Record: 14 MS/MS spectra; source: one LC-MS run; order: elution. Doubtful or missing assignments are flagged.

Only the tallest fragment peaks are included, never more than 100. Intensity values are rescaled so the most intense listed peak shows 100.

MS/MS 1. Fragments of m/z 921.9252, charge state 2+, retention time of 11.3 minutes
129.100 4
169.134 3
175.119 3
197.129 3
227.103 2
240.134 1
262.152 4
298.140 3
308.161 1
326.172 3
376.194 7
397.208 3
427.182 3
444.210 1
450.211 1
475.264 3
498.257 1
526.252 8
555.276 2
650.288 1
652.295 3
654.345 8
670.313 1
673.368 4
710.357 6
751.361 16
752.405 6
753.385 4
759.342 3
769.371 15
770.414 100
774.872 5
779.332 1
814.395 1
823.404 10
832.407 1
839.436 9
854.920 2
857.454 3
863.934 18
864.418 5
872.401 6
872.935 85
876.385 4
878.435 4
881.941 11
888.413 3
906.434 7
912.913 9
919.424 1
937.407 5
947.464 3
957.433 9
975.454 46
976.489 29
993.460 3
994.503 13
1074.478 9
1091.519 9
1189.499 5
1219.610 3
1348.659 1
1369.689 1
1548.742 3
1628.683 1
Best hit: VPEAEKDHS[Phospho]PPTVNSR (secure)
Calculated mass: 1841.8309 Da
Mass error: +2.7 ppm
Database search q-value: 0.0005
Precursor neutral mass: 1841.836 Da
Assignments: y1 (175.119), y2 (262.152), y3 (376.194), y4 (475.264), y6 (673.368), y7 (770.414), y8 (937.407), y9 (1074.478), y10 (1189.499), y13 2+ (759.342), y15 2+ (872.401), b2 (197.129), b3 (326.172), b4 (397.208), b5 (526.252), b6 (654.345), b7 (769.371), b8 (906.434), y7-H2O (752.405), y7-NH3 (753.385), y8-H3PO4 (839.436), y9-H3PO4 (976.489), y10-H3PO4 (1091.519), y11-H3PO4 (1219.610), y11-H2O 2+ (650.288), y12-H3PO4 (1348.659), y13-H3PO4 2+ (710.357), y14-H3PO4 (1548.742), y14-H3PO4 2+ (774.872), y15-H3PO4 2+ (823.404), b3-H2O (308.161), b7-H2O (751.361), b8-H2O (888.413), b9-H3PO4 (975.454), b13-H3PO4 (1369.689), a2 (169.134), a5 (498.257), a8 (878.435), parent-H3PO4 2+ (872.935), parent-H2O 2+ (912.913), PE internal (227.103), PEA internal (298.140), PEAE internal (427.182), AEKD internal (444.210), PEAEK internal (555.276)

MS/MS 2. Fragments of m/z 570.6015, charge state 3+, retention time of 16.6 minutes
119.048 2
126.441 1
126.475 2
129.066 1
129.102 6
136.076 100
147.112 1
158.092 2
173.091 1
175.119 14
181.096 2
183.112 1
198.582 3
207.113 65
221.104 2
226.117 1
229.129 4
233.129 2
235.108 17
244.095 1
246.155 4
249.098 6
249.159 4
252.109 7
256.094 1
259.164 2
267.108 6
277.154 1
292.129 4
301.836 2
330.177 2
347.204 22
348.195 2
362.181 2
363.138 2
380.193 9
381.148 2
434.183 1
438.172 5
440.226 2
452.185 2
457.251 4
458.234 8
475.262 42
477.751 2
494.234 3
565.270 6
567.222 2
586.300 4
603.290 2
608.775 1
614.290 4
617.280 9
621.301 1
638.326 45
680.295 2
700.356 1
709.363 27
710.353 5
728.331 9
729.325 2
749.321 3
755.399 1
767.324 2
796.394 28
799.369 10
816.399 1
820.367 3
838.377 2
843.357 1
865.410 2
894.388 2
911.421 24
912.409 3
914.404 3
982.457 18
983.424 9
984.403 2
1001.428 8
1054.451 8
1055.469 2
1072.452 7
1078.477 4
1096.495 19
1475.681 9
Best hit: AYLEHNAN[Deamidated]SAYQTAR (secure)
Calculated mass: 1708.7805 Da
Mass error: +1.3 ppm
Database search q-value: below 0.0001
Precursor neutral mass: 1708.783 Da
Assignments: y1 (175.119), y2 (246.155), y3 (347.204), y4 (475.262), y5 (638.326), y6 (709.363), y7 (796.394), y8 (911.421), y9 (982.457), y10 (1096.495), y11 2+ (617.280), y13 (1475.681), b2 (235.108), b3 (348.195), b5 (614.290), b6 (728.331), b7 (799.369), b8 (914.404), b9 (1001.428), b10 (1072.452), y1-NH3 (158.092), y2-NH3 (229.129), y4-H2O (457.251), y4-NH3 (458.234), y5-NH3 (621.301), y8-NH3 (894.388), y10-H2O (1078.477), y11-NH3 2+ (608.775), b3-H2O (330.177), b9-H2O (983.424), b9-NH3 (984.403), b10-H2O (1054.451), a2 (207.113), a5 (586.300), TA internal (173.091), EH-H2O internal (249.098), YL-CO internal (249.159), HN internal (252.109), EH internal (267.108), YL internal (277.154), YQ internal (292.129), LEH-H2O internal (362.181), EHN-H2O internal (363.138), LEH internal (380.193), EHN internal (381.148), HNAN[Deamidated] internal (438.172), EHNA internal (452.185), LEHN internal (494.234), immonium Y (136.076)

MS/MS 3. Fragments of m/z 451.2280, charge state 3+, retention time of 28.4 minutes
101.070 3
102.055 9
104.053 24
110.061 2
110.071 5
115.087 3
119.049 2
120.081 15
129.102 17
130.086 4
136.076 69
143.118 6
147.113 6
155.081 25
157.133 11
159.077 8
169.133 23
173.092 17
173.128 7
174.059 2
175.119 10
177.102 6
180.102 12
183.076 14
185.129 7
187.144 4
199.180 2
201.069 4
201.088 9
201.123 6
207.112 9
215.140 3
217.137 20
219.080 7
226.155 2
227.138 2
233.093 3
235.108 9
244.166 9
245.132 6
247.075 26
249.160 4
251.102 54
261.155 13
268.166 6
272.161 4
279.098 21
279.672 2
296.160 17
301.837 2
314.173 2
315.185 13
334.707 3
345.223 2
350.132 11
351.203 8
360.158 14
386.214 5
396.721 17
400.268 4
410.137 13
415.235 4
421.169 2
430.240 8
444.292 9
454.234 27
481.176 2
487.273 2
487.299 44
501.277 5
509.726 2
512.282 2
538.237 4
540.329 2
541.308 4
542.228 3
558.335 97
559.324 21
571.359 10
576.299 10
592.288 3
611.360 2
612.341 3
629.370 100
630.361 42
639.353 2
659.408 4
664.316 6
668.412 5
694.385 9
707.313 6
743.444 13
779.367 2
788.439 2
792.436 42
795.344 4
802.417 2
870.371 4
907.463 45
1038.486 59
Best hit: EALMDYAASRPK (secure)
Calculated mass: 1350.6602 Da
Mass error: +1.5 ppm
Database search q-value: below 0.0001
Precursor neutral mass: 1350.662 Da
Assignments: y1 (147.113), y2 (244.166), y3 (400.268), y4 (487.299), y5 (558.335), y5 2+ (279.672), y6 (629.370), y6 2+ (315.185), y7 (792.436), y7 2+ (396.721), y8 (907.463), y8 2+ (454.234), y9 (1038.486), y10 2+ (576.299), b2 (201.088), b3 (314.173), y1-H2O (129.102), y1-NH3 (130.086), y2-H2O (226.155), y2-NH3 (227.138), y5-H2O (540.329), y5-NH3 (541.308), y6-H2O (611.360), y6-NH3 (612.341), b2-H2O (183.076), b3-H2O (296.160), b5-H2O (542.228), a1 (102.055), a2 (173.092), AL-CO internal (157.133), AS internal (159.077), AL internal (185.129), YA-CO internal (207.112), LM-CO internal (217.137), MD-CO internal (219.080), YA internal (235.108), LM internal (245.132), MD internal (247.075), DY-CO internal (251.102), DY internal (279.098), DYA internal (350.132), LMD internal (360.158), AASR internal (386.214), MDY internal (410.137), DYAA internal (421.169), MDYA internal (481.176), immonium M (104.053), immonium Y (136.076)

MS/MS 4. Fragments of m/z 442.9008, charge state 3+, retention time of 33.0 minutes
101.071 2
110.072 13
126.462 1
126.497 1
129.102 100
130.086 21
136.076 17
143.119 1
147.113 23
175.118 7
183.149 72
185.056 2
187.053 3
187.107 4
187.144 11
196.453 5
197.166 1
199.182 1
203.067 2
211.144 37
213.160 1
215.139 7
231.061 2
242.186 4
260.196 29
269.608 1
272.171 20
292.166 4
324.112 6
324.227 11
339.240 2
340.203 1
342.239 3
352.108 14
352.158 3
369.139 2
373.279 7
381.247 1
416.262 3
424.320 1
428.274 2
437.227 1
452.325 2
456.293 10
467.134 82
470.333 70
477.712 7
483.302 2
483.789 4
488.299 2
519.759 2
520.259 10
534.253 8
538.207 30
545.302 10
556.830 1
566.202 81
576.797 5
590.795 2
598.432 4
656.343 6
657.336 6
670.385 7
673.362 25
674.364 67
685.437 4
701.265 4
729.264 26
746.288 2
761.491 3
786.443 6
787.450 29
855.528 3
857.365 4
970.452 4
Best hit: C[Pyro-carbamidomethyl]AHDVYKPILK (favoured)
Precursor neutral mass: 1325.681 Da
Assignments: y1 (147.113), y2 (260.196), y3 (373.279), y3 2+ (187.144), y4 (470.333), y5 (598.432), y6 (761.491), y6 2+ (381.247), y8 2+ (488.299), y9 2+ (556.830), b3 (352.108), b4 (467.134), b5 (566.202), b6 (729.264), b7 (857.365), b8 2+ (477.712), b9 2+ (534.253), b10 2+ (590.795), y1-H2O (129.102), y1-NH3 (130.086), y2-H2O (242.186), y4-H2O (452.325), a2 (187.053), a3 (324.112), a5 (538.207), parent-NH3 3+ (437.227), PI-CO internal (183.149), PI internal (211.144), YK internal (292.166), PIL internal (324.227), KPI internal (339.240), immonium H (110.072), immonium Y (136.076)

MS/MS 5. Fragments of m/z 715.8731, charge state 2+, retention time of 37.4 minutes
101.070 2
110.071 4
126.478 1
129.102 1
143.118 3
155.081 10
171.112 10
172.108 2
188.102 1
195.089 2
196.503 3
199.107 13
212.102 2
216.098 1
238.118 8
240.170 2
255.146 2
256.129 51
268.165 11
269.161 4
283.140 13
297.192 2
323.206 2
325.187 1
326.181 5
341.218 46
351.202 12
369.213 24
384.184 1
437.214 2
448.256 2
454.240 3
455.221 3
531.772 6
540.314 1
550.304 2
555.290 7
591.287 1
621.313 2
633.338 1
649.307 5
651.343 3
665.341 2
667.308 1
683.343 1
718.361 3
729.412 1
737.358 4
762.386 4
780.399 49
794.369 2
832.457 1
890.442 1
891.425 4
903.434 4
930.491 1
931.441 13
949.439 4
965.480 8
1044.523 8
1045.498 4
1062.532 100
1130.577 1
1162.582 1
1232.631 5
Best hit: TPGLPGQPQTQGHL (secure)
Calculated mass: 1429.7314 Da
Mass error: +0.2 ppm
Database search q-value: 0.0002
Precursor neutral mass: 1429.732 Da
Assignments: y2 (269.161), y3 (326.181), y4 (454.240), y5 (555.290), y6 (683.343), y7 (780.399), y9 (965.480), y10 (1062.532), y10 2+ (531.772), y12 (1232.631), y13 2+ (665.341), b2 (199.107), b3 (256.129), b4 (369.213), b7 (651.343), b12 (1162.582), y4-NH3 (437.214), y7-H2O (762.386), y8-H2O (890.442), y8-NH3 (891.425), y10-H2O (1044.523), y10-NH3 (1045.498), b3-H2O (238.118), b4-H2O (351.202), b5-H2O (448.256), b7-H2O (633.338), a2 (171.112), a4 (341.218), PG internal (155.081), GH internal (195.089), PGL internal (268.165), PGQ internal (283.140), GLPG internal (325.187), QPQT internal (455.221), PQTQGH internal (649.307), immonium Q (101.070), immonium H (110.071)

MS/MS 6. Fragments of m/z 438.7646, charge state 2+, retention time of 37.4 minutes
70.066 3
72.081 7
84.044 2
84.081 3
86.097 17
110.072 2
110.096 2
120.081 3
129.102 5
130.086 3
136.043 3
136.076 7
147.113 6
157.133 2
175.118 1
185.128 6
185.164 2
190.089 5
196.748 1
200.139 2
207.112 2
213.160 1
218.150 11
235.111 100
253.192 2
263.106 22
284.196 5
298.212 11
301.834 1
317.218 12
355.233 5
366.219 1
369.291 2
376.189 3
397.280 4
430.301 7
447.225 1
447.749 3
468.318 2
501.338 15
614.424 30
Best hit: M[Dioxidation]VLAIVAK (probable)
Calculated mass: 875.5150 Da
Mass error: -0.4 ppm
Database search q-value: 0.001
Precursor neutral mass: 875.515 Da
Assignments: y1 (147.113), y2 (218.150), y3 (317.218), y4 (430.301), y5 (501.338), y6 (614.424), b2 (263.106), b3 (376.189), b4 (447.225), y1-H2O (129.102), y1-NH3 (130.086), y2-H2O (200.139), a1 (136.043), a2 (235.111), LA-CO internal (157.133), LA internal (185.128), VL-CO internal (185.164), VL internal (213.160), VLA internal (284.196), LAI internal (298.212), AIVA internal (355.233), VLAI internal (397.280), immonium V (72.081), immonium K-NH3 (84.081), immonium L/I (86.097)

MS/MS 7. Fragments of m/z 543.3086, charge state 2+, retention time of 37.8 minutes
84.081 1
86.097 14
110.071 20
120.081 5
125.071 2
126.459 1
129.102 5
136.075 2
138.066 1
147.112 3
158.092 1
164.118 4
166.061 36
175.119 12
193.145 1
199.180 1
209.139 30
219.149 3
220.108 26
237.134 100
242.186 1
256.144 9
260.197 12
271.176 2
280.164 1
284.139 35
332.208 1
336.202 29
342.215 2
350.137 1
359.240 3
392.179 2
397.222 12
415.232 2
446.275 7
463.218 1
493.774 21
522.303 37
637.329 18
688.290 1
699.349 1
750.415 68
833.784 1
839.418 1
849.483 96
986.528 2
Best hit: VHVLDYALR (secure)
Calculated mass: 1084.6029 Da
Mass error: -0.3 ppm
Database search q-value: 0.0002
Precursor neutral mass: 1084.603 Da
Assignments: y1 (175.119), y3 (359.240), y4 (522.303), y5 (637.329), y6 (750.415), y7 (849.483), y8 2+ (493.774), b2 (237.134), b3 (336.202), y1-NH3 (158.092), y2-NH3 (271.176), y3-NH3 (342.215), a2 (209.139), DYA internal (350.137), LDY internal (392.179), LDYA internal (463.218), immonium L/I (86.097), immonium H (110.071), immonium Y (136.075)

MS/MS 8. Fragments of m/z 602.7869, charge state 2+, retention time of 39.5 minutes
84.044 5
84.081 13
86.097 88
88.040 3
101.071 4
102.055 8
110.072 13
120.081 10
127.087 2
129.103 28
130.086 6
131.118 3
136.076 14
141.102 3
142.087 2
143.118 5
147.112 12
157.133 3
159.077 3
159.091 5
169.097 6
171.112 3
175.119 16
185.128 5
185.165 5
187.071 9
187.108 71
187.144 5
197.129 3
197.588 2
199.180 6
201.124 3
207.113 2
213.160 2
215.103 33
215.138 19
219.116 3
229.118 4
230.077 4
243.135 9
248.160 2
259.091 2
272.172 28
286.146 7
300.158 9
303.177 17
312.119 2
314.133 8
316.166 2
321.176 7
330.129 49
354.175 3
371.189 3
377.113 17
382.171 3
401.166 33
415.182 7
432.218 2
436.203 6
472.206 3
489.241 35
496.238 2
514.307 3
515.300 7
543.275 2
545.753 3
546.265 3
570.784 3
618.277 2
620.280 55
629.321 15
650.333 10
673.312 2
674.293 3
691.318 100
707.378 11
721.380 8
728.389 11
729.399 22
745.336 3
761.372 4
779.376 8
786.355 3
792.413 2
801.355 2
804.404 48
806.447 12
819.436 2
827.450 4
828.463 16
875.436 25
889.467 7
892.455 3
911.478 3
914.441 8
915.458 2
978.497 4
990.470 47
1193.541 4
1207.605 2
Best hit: DVN[Deamidated]ALAMGEQR (secure)
Calculated mass: 1203.5554 Da
Mass error: +3.2 ppm
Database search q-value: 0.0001
Precursor neutral mass: 1203.559 Da
Assignments: y1 (175.119), y2 (303.177), y3 (432.218), y4 (489.241), y5 (620.280), y6 (691.318), y7 (804.404), y8 (875.436), y9 (990.470), b2 (215.103), b3 (330.129), b4 (401.166), y6-H2O (673.312), y6-NH3 (674.293), b3-H2O (312.119), b5-H2O (496.238), a1 (88.040), a2 (187.108), AL-CO internal (157.133), N[Deamidated]A-CO internal (159.077), AL internal (185.128), N[Deamidated]A internal (187.071), LAM internal (316.166), N[Deamidated]ALA internal (371.189), immonium E-H2O (84.044), immonium L/I (86.097), immonium Q (101.071), immonium E (102.055)

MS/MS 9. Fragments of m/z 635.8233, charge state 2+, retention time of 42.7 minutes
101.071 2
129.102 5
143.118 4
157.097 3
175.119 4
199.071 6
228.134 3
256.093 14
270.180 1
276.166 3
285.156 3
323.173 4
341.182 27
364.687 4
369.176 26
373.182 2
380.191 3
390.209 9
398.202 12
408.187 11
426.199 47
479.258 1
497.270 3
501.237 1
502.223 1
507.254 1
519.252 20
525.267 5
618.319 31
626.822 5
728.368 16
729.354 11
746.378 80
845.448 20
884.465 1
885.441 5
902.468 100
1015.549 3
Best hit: TN[Ammonia-loss]GIGVQVENTR (favoured)
Precursor neutral mass: 1269.632 Da
Assignments: y1 (175.119), y2 (276.166), y3 (390.209), y4 (519.252), y5 (618.319), y6 (746.378), y7 (845.448), y8 (902.468), y9 (1015.549), b2 (199.071), b3 (256.093), b4 (369.176), b5 (426.199), b6 (525.267), y3-NH3 (373.182), y4-H2O (501.237), y4-NH3 (502.223), y6-H2O (728.368), y6-NH3 (729.354), y6-H2O 2+ (364.687), y8-H2O (884.465), y8-NH3 (885.441), b5-H2O (408.187), b6-H2O (507.254), a4 (341.182), a5 (398.202), a6 (497.270), parent-H2O 2+ (626.822), GV-CO internal (129.102), GV internal (157.097), VQ internal (228.134), IGV internal (270.180), GVQ internal (285.156), immonium Q (101.071)

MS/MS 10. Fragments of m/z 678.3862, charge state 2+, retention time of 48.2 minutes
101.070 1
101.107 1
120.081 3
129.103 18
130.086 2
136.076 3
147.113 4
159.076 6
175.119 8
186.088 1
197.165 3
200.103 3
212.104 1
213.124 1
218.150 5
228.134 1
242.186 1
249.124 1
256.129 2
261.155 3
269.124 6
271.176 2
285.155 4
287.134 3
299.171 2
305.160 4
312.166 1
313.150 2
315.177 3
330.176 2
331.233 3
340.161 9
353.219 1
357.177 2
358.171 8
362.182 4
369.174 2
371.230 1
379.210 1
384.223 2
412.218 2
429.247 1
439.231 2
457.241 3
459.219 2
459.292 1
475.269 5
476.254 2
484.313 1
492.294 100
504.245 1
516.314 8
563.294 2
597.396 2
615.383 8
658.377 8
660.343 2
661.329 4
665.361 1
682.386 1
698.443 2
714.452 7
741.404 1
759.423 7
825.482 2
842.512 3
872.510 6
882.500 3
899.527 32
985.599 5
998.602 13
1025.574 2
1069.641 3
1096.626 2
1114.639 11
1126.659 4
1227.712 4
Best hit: SAAGAVGQVVGQIAK (secure)
Calculated mass: 1354.7569 Da
Mass error: +0.7 ppm
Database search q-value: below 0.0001
Precursor neutral mass: 1354.758 Da
Assignments: y1 (147.113), y2 (218.150), y3 (331.233), y4 (459.292), y5 (516.314), y6 (615.383), y7 (714.452), y8 (842.512), y9 (899.527), y10 (998.602), y11 (1069.641), y12 (1126.659), b2 (159.076), b4 (287.134), b5 (358.171), b6 (457.241), y1-H2O (129.103), y1-NH3 (130.086), y8-NH3 (825.482), y9-NH3 (882.500), b3-H2O (212.104), b4-H2O (269.124), b5-H2O (340.161), b6-H2O (439.231), a5 (330.176), a6 (429.247), AAG internal (200.103), GAV internal (228.134), VGQ internal (285.155), GQI internal (299.171), VGQV internal (384.223), immonium Q (101.070), immonium K (101.107)

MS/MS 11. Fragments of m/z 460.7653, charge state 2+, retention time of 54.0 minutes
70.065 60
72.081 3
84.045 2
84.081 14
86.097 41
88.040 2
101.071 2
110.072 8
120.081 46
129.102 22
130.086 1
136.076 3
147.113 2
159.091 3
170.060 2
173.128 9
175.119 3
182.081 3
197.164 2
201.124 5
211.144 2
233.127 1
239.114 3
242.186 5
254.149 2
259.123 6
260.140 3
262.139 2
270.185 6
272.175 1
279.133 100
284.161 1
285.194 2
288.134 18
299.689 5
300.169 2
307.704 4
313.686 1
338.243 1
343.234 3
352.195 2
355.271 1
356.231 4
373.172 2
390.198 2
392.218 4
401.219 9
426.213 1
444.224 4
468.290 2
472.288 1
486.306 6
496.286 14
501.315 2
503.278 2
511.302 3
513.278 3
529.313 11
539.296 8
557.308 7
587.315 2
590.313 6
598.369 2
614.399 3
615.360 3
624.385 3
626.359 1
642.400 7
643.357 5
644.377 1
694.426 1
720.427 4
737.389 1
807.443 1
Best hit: IKTWLPY (secure)
Calculated mass: 919.5167 Da
Mass error: -0.8 ppm
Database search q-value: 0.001
Precursor neutral mass: 919.516 Da
Assignments: y1 (182.081), y2 (279.133), y3 (392.218), y6 (807.443), b2 (242.186), b3 (343.234), b4 (529.313), b5 (642.400), b4-H2O (511.302), b5-H2O (624.385), a4 (501.315), a5 (614.399), LP internal (211.144), TW-CO internal (260.140), WL-CO internal (272.175), TW internal (288.134), WL internal (300.169), TWL internal (401.219), immonium P (70.065), immonium K-NH3 (84.081), immonium L/I (86.097), immonium Y (136.076), immonium W (159.091)

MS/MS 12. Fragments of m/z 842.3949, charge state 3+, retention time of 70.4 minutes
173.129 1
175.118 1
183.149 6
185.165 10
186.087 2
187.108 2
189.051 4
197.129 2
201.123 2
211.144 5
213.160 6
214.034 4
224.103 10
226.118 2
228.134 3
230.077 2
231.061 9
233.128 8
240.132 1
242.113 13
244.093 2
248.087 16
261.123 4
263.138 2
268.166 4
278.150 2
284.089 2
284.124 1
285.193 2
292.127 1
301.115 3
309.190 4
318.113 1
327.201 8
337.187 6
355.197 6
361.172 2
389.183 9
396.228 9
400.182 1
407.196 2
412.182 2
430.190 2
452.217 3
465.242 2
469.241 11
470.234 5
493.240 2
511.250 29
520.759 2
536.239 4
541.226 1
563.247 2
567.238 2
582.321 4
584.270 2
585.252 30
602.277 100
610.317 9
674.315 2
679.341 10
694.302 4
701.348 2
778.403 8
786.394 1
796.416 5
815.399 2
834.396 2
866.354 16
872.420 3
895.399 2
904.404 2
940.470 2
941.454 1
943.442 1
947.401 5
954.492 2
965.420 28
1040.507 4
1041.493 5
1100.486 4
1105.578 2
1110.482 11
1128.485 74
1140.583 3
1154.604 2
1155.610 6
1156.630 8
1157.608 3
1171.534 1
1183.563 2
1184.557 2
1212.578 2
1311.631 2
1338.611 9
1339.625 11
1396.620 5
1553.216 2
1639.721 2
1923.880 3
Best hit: KDYEGTGDVYPLGQDVSVPGSLND (probable)
Calculated mass: 2524.1605 Da
Mass error: +0.9 ppm
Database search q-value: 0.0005
Precursor neutral mass: 2524.163 Da
Assignments: y2 (248.087), y3 (361.172), y6 (602.277), y7 (701.348), b3 (407.196), b4 (536.239), b6 (694.302), b8 (866.354), b9 (965.420), b10 (1128.485), b12 (1338.611), b18 (1923.880), y2-H2O (230.077), y2-NH3 (231.061), y4-H2O (430.190), y6-H2O (584.270), y6-NH3 (585.252), b2-H2O (226.118), b3-H2O (389.183), b9-H2O (947.401), b10-H2O (1110.482), b17-NH3 2+ (904.404), a10 (1100.486), SL-CO internal (173.129), PL-CO internal (183.149), GQ internal (186.087), VS internal (187.108), VP internal (197.129), SL internal (201.123), PL internal (211.144), PGS-H2O internal (224.103), LN internal (228.134), YP-CO internal (233.128), PGS internal (242.113), QD internal (244.093), YP internal (261.123), VY internal (263.138), PLG internal (268.166), GQD internal (301.115), PGSL internal (355.197), GQDV internal (400.182), PGSLN internal (469.241), PLGQD internal (511.250), PLGQDV internal (610.317), b12 isotope (1339.625)

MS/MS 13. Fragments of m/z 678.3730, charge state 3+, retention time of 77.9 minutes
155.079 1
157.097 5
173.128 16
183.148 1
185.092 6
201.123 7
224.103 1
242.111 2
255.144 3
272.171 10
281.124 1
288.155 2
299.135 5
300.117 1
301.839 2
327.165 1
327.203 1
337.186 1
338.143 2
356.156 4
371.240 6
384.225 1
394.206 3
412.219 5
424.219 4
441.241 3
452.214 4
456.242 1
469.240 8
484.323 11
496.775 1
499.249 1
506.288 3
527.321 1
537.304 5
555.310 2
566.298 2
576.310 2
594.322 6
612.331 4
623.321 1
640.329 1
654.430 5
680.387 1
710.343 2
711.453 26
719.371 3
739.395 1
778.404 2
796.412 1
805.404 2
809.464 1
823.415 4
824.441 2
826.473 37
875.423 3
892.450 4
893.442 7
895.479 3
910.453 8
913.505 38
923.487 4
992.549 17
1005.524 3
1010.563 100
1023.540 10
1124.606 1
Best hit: SLSGPLGPSNIPSN[Deamidated]GGLLVPR (secure)
Calculated mass: 2032.0953 Da
Mass error: +0.9 ppm
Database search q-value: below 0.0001
Precursor neutral mass: 2032.097 Da
Assignments: y2 (272.171), y3 (371.240), y4 (484.323), y6 (654.430), y7 (711.453), y8 (826.473), y9 (913.505), y10 (1010.563), b2 (201.123), b3 (288.155), b6 (555.310), b7 (612.331), b9 (796.412), b10 (910.453), b11 (1023.540), y2-NH3 (255.144), y8-NH3 (809.464), y10-H2O (992.549), y10-H2O 2+ (496.775), b4-H2O (327.165), b5-H2O (424.219), b6-H2O (537.304), b7-H2O (594.322), b9-H2O (778.404), b10-H2O (892.450), b10-NH3 (893.442), b11-H2O (1005.524), a2 (173.128), a6 (527.321), PS-CO internal (157.097), PS internal (185.092), SGP-H2O internal (224.103), SGP internal (242.111), PSN-H2O internal (281.124), PSN internal (299.135), PSN[Deamidated] internal (300.117), GPSN internal (356.156), PSNI internal (412.219)

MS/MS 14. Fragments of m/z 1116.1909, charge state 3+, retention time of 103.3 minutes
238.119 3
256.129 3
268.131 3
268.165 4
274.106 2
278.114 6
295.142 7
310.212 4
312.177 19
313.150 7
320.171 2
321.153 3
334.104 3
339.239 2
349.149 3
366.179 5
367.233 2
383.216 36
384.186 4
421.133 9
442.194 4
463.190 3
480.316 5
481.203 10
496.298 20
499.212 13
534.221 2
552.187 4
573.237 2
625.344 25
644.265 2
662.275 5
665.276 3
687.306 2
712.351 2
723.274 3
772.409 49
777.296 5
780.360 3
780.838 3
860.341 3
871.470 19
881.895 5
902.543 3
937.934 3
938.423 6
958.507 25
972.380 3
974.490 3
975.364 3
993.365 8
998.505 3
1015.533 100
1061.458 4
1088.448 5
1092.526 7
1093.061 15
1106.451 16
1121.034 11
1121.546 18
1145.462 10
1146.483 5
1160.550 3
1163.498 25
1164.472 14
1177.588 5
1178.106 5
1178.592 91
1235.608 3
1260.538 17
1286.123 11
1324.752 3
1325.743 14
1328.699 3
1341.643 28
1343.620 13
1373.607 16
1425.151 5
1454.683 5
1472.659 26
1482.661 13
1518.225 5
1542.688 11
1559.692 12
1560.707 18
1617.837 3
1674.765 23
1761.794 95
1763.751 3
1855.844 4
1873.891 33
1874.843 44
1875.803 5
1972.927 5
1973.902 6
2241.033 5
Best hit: GPASADYDTDLGPLVLSDW[Dioxidation]YYGSVFEIAHR (probable)
Calculated mass: 3345.5466 Da
Mass error: +1.3 ppm
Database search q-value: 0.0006
Precursor neutral mass: 3345.551 Da
Assignments: y2 (312.177), y3 (383.216), y4 (496.298), y5 (625.344), y6 (772.409), y7 (871.470), y8 (958.507), y9 (1015.533), y10 (1178.592), y11 (1341.643), y12 2+ (780.360), y13 (1674.765), y14 (1761.794), y15 (1874.843), y15 2+ (937.934), y16 (1973.902), y18 2+ (1092.526), y19 2+ (1121.034), y20 2+ (1177.588), b4 (313.150), b5 (384.186), b6 (499.212), b7 (662.275), b8 (777.296), b10 (993.365), b11 (1106.451), b12 (1163.498), b13 (1260.538), b14 (1373.607), y9-NH3 (998.505), y12-NH3 (1542.688), b4-H2O (295.142), b5-H2O (366.179), b6-H2O (481.203), b7-H2O (644.265), b9-H2O (860.341), b10-H2O (975.364), b11-H2O (1088.448), b12-H2O (1145.462), b15-H2O (1454.683), PAS-H2O internal (238.119), PAS internal (256.129), LGP internal (268.165), PLV internal (310.212), DW[Dioxidation] internal (334.104), GPLV internal (367.233), SDW[Dioxidation] internal (421.133), PASAD internal (442.194)

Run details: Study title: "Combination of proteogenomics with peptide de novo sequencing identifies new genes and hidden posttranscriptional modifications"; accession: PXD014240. The sample was prepared from Sordaria macrospora. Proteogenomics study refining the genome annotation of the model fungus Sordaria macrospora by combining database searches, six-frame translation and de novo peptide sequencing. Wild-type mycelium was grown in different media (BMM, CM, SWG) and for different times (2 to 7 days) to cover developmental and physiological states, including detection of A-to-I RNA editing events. The sample: strain: R19027 (wild type); genotype: wild type; genome: PRJNA391581; material: mycelium; time: 7 days; medium: BMM liquid medium; method: trypsin digestion, pH 8. For digestion, trypsin was used.